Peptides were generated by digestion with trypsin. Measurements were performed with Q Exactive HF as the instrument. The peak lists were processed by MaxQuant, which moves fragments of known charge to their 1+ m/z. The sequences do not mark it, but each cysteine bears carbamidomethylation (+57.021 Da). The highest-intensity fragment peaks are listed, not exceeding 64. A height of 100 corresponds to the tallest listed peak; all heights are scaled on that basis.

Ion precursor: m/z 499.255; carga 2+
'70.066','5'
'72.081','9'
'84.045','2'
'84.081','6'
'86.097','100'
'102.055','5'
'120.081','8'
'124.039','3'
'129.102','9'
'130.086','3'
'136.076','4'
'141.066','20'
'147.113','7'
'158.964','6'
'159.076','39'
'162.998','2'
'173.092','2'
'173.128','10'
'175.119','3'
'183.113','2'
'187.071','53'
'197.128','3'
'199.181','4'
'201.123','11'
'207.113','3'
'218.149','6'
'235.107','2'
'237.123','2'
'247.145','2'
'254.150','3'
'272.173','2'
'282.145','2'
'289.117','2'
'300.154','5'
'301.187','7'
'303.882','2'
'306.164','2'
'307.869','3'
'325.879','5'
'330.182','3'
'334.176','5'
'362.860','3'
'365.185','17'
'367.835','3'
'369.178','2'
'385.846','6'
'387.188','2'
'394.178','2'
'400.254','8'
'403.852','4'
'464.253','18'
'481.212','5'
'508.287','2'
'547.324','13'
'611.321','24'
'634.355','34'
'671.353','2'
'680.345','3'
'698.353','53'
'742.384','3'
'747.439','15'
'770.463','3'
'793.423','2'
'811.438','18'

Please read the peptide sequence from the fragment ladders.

In neutral form, the 2+ precursor at m/z 499.255 has a mass of 996.495 Da.

y ladder (C-terminus first), start = water + proton (19.018):
y1 147.113: +128.095 = K
y2 218.149: +71.036 = A
y3 365.185: +147.036 = M(+15.99)
y4 464.253: +99.068 = V
y5 611.321: +147.068 = F
y6 698.353: +87.032 = S
y7 811.438: +113.085 = L/I
Last y -> MH+ (whole peptide): 186.06 = a gap that could be W, or A + D, or E + G

b series (read from the N-terminus; start 1.007, a proton):
b? 187.071: +186.064 = a gap that could be W, or A + D, or E + G
b? 300.154: +113.083 = L/I
b? 387.188: +87.034 = S

Partial sequence: [186.064 Da]LSFVM(+15.99)AK. L stands for leucine or isoleucine, which have the same mass.

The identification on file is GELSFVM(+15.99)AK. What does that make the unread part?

186.064 = GE (calculated 186.064)
The whole peptide comes to 996.495 Da, against 996.495 measured.

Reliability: 0.99
Fragment matches:
86.097 imm L/I
187.071 b2+
698.353 y6+
159.076 a2+
634.355 y6-CH4SO+
611.321 y5+
464.253 y4+
811.438 y7+
365.185 y3+
747.439 y7-CH4SO+
547.324 y5-CH4SO+
201.123 y2-NH3+
72.081 imm V
129.102 y1-H2O+
120.081 imm F
400.254 y4-CH4SO+
301.187 y3-CH4SO+
147.113 y1+
218.149 y2+
84.081 imm K-NH3
102.055 imm E
334.176 internal SFV
481.212 internal SFVM(+15.99)
300.154 b3+
680.345 y6-H2O+
207.113 internal SF-CO
130.086 y1-NH3+
84.045 imm E-H2O
306.164 y5++
282.145 b3-H2O+
235.107 internal SF
394.178 internal FVM(+15.99)
387.188 b4+
247.145 internal FV
793.423 y7-H2O+
369.178 b4-H2O+